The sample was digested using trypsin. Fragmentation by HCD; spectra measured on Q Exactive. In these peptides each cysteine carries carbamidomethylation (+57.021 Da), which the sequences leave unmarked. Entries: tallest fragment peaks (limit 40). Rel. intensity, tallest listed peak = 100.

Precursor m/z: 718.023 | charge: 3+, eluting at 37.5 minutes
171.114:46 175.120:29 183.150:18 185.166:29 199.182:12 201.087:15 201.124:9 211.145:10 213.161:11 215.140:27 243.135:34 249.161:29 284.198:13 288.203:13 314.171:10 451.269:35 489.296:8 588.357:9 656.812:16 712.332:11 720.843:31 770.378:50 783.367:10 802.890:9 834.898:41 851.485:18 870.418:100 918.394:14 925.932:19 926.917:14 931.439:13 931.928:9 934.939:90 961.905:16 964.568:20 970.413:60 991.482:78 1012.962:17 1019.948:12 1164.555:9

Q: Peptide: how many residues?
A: 18 residues in total.

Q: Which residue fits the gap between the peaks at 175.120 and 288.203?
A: It works out to 113.083, which fits leucine or isoleucine (L/I) (residue mass 113.084).

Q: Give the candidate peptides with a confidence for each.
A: AVLEAEVQMCGELRDYLR (very strong, 99%)

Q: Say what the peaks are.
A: 171.114 b2, 175.120 y1, 185.166 int(VL-CO), 201.087 int(EA), 213.161 int(VL), 215.140 int(LE-CO), 243.135 int(LE), 284.198 b3, 288.203 y2, 314.171 int(LEA), 451.269 y3, 656.812 y10++, 712.332 y11-NH3++, 720.843 y11++, 770.378 y12++, 834.898 y13++, 870.418 y14++, 925.932 y15-H2O++, 934.939 y15++, 991.482 y16++, 1164.555 y9-NH3

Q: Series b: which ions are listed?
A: b2 and b3.

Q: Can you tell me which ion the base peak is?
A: The ion y14++ accounts for m/z 870.418: the last 14 residues (AEVQMCGELRDYLR), charge 2+.